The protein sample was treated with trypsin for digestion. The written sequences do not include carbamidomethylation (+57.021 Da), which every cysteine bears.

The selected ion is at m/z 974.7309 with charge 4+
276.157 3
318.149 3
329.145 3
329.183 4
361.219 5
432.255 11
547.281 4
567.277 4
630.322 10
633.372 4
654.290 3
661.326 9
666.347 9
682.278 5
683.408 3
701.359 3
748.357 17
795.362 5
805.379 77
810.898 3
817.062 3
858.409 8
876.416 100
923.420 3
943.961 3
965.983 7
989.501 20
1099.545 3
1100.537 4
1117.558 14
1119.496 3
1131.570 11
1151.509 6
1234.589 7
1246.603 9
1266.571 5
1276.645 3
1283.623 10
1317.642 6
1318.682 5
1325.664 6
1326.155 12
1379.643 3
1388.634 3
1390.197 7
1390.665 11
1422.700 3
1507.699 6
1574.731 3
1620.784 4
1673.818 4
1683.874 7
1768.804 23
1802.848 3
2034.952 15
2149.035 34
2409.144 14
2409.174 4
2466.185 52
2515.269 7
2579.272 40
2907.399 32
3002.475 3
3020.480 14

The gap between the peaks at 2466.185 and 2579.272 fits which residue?
They sit 113.087 apart, and that matches leucine or isoleucine (L/I) (residue mass 113.084).

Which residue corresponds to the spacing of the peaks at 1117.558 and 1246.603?
Gap of 129.045 observed, consistent with residue mass 129.043 for glutamate (E).

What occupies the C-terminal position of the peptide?
R, arginine.

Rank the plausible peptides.
  SQAEEHLQNNWTSSRPGLLLM[Oxidation]GLAEQIAGSNDASVR | 0.99

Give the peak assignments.
int(LM[Oxidation]G) (318.149), int(QAE) (329.145), int(IAGS) (329.183), y3 (361.219), y4 (432.255), y5 (547.281), y6 (661.326), b6 (682.278), y7 (748.357), b7 (795.362), y8 (805.379), y9-H2O (858.409), y9 (876.416), b8 (923.420), y10 (989.501), y11-H2O (1099.545), y11-NH3 (1100.537), y11 (1117.558), b20²⁺ (1131.570), b10 (1151.509), y12 (1246.603), y13 (1317.642), b24²⁺ (1325.664), b24²⁺ iso1 (1326.155), y17-CH4SO (1683.874), b15 (1768.804), b34-H2O²⁺ (1802.848), b19 (2149.035), b21 (2409.174), b22 (2466.185), b23-CH4SO (2515.269), b23 (2579.272), b26 (2907.399), b27-H2O (3002.475), b27 (3020.480)

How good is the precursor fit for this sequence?
The calculated m/z is 974.7302, so the error is +0.7 ppm.

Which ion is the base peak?
m/z 876.416 corresponds to y9, i.e. the last 9 residues (AGSNDASVR), charge 1+.